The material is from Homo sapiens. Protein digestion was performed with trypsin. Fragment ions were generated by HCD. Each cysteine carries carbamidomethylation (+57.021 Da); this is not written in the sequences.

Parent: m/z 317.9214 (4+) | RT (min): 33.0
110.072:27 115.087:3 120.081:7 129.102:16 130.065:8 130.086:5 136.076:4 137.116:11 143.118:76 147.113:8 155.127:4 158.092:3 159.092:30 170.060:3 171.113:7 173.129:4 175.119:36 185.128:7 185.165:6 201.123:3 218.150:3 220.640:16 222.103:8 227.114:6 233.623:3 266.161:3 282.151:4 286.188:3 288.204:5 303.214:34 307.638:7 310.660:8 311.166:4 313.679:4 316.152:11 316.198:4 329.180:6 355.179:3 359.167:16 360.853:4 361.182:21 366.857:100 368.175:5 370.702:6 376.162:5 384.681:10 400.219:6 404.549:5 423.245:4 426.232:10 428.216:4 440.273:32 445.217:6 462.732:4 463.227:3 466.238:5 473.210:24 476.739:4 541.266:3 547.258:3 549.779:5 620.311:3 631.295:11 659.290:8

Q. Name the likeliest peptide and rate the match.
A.
1) GISRDNWHKR (99%)

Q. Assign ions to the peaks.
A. 110.07 [immonium H], 143.12 [a2], 158.09 [y1-NH3], 159.09 [immonium W], 171.11 [b2], 173.13 [internal-IS-CO], 175.12 [y1], 201.12 [internal-IS], 220.64 [y3(2+)], 266.16 [internal-HK], 286.19 [y2-NH3], 303.21 [y2], 313.68 [y4(2+)], 359.17 [internal-SRD], 366.86 [y8(3+)], 370.70 [y5(2+)], 404.55 [y9(3+)], 423.25 [y3-NH3], 428.22 [y6(2+)], 440.27 [y3], 473.21 [internal-SRDN], 541.27 [y8-NH3(2+)], 549.78 [y8(2+)]

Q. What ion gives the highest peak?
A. The ion y8(3+) gives the peak at m/z 366.857; it corresponds to the last 8 residues (SRDNWHKR), charge 3+.

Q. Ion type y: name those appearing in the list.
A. y1, y2, y3, y4, y5, y6, y8 and y9.

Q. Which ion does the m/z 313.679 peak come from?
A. m/z 313.679: y4(2+), the last 4 residues (WHKR), charge 2+.

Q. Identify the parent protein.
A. Small ribosomal subunit protein eS8 (RPS8, P62241), residues 2 to 11.